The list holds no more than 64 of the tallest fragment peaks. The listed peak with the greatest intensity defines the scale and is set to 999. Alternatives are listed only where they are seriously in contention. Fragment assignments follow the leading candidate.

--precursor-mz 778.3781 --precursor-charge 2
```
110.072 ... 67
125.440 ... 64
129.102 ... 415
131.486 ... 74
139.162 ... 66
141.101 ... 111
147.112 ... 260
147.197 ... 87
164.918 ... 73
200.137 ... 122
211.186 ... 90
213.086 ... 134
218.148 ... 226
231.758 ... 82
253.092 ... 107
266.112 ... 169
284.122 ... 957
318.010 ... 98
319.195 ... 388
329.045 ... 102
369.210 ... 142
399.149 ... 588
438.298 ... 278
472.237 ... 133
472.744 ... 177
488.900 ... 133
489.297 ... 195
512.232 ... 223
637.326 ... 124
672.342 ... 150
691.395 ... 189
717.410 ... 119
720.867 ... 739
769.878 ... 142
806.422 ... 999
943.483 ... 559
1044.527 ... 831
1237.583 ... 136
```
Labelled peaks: y_1 +K (147.112); y_2 +A (218.148); y_3 +T (319.195); y_5 +GL (489.297); y_7 +TT (691.395); y_8 +D (806.422); y_9 +H (943.483); y_9++ (472.237); y_10 +T (1044.527); y_13++ +ADL (672.342); y_14++ +P (720.867); b_2 +DP (213.086); b_3 +A (284.122); b_4 +D (399.149); b_5 +L (512.232); y_1-H2O (129.102); y_2-H2O (200.137); b_3-H2O (266.112); internal HD (253.092); H immonium (110.072)
Hits:
#1 DPADLTHDTTGLTAK - 99%
PTMs: none; Formula: C65H106N18O26; Monoisotopic mass: 1554.7526 Da; Precursor mass error: -7.0 ppm; Intensity explained: 78%; Cleavages seen: 12 of 14; Precursor neutral mass: 1554.742 Da

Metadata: Biological source: Homo sapiens. Acquired with HCD fragmentation.